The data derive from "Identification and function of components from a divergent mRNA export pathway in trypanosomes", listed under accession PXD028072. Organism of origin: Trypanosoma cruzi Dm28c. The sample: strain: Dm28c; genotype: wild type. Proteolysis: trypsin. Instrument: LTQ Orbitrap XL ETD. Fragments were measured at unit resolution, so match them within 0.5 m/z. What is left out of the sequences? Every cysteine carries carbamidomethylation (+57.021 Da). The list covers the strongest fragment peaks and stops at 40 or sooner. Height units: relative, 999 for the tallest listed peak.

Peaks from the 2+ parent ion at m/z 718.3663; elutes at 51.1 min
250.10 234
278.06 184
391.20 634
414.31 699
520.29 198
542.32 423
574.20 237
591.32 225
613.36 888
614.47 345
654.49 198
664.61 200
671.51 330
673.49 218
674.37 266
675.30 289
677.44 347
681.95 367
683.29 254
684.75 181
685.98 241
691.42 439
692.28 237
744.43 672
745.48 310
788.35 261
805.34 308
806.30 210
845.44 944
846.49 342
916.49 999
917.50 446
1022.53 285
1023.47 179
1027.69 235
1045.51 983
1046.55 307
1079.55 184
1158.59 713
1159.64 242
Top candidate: NYLEATMAQGPLK 99%
Modifications: none; Chemical formula: C63H102N16O20S; Theoretical neutral mass: 1434.7177 Da; Matched intensity: 76%; Backbone bonds with an ion: 9 of 12; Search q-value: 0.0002; Protein match: DNA polymerase (TCDM_04366, V5BGW3); Protein's organism: Trypanosoma cruzi; Measured neutral mass: 1434.718 Da
Peak annotations: 414.31 is y4; 542.32 is y5; 613.36 is y6; 744.43 is y7; 845.44 is y8; 916.49 is y9; 1045.51 is y10; 1158.59 is y11; 278.06 is b2; 391.20 is b3; 520.29 is b4; 591.32 is b5; 1022.53 is b9; 1079.55 is b10; 574.20 is b5-NH3; 674.37 is b6-H2O; 675.30 is b6-NH3; 805.34 is b7-H2O; 250.10 is a2; 614.47 is y6 isotope; 745.48 is y7 isotope; 846.49 is y8 isotope; 917.50 is y9 isotope; 1023.47 is b9 isotope; 1046.55 is y10 isotope; 1159.64 is y11 isotope